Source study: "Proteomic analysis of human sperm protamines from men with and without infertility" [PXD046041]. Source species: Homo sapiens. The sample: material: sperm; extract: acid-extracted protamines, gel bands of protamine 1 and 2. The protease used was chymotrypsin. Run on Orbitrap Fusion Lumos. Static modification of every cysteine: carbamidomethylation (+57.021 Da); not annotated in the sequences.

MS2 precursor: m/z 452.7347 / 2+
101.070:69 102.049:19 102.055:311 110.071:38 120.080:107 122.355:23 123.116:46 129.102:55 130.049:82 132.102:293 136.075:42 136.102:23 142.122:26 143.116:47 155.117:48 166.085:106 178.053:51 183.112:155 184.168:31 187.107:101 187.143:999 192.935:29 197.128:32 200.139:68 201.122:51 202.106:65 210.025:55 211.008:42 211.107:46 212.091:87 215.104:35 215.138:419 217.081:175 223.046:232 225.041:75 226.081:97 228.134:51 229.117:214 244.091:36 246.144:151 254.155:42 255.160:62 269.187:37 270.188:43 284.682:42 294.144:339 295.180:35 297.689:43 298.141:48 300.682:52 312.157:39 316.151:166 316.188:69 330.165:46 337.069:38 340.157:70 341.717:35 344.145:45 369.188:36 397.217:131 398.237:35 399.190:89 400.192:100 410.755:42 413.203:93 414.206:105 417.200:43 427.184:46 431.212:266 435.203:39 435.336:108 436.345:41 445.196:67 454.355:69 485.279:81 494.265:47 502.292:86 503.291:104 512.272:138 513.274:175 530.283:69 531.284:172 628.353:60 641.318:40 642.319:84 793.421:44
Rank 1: TLTDVENL [almost certain, 99%]
Elemental formula: C38H65N9O16 | Calculated monoisotopic mass: 903.4549 Da | Cleavages seen: 6 of 7 | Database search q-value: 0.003 | Precursor neutral mass: 903.455 Da
What each peak is: a2 187.143, b2 215.138, Imm-E 102.055, y1 132.102, b4 431.212, y2-17 229.117, int(TDV) 316.151, y2 246.144, b5-18 512.272, b4-18 413.203, b3 316.188, b5 530.283, y2-18 228.134, int(TDV-18) 298.141, int(LTD) 330.165, int(DVE) 344.145, b6-18 641.318, int(LTD-18) 312.157, b2-18 197.128